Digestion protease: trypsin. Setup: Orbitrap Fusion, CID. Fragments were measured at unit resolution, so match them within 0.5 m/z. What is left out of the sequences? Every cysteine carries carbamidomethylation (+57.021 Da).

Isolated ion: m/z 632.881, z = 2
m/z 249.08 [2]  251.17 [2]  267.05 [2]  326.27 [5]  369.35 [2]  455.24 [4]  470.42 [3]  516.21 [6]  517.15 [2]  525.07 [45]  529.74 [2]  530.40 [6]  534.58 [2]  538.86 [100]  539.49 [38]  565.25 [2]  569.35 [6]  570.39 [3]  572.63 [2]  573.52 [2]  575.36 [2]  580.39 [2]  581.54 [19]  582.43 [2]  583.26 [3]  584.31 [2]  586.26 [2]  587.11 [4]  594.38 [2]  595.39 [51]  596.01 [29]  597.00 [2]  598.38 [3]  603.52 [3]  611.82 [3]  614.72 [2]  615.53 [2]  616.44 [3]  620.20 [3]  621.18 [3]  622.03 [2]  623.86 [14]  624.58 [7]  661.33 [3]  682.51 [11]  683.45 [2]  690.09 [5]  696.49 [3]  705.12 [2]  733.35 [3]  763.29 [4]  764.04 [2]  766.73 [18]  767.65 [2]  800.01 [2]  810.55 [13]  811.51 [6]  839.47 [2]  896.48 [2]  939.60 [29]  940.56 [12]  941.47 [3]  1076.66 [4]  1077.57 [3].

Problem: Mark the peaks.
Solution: 326.27 -> y3; 455.24 -> y4; 583.26 -> y5; 696.49 -> y6; 896.48 -> y8; 369.35 -> b3; 569.35 -> b5; 682.51 -> b6; 810.55 -> b7; 939.60 -> b8; 1076.66 -> b9; 538.86 -> b9^2+; 595.39 -> b10^2+; 623.86 -> parent-18^2+; 570.39 -> b5 isotope; 683.45 -> b6 isotope; 811.51 -> b7 isotope; 940.56 -> b8 isotope; 1077.57 -> b9 isotope

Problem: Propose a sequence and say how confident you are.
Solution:
* RVLSLLQEHLG - 0.99

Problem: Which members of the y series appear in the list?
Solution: y3, y4, y5, y6 and y8.

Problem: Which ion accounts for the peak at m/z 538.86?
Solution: That's b9^2+ at m/z 538.86, in other words the first 9 residues (RVLSLLQEH), charge 2+.